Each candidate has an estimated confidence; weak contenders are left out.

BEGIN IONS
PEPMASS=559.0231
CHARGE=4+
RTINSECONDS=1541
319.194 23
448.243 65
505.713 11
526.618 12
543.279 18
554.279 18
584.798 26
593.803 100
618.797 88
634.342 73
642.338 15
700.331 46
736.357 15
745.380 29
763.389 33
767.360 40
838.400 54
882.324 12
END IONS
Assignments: 319.194 -> y3+ +ATK, 448.243 -> y4+ +E, 634.342 -> y6+ +SV, 763.389 -> y7+ +E, 554.279 -> b9++, 618.797 -> b10++ +E, 700.331 -> b11++ +Y, 745.380 -> y7-H2O+
Proposed sequence: ILKEDNHQEEYAESVEATK
Est. probability: 90%
Elemental formula: C95H149N25O37; Calculated monoisotopic mass: 2232.0546 Da; Precursor error: +3.9 ppm; Cleavages seen: 7 of 18; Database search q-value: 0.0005; Precursor neutral mass: 2232.063 Da

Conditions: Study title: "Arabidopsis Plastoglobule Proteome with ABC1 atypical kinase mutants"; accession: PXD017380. Biological source: Arabidopsis thaliana. The sample: strain: Col-0; time: 2.5 weeks growth; medium: soil, 16 hour photoperiod. Protease: trypsin. Spectra from Q Exactive.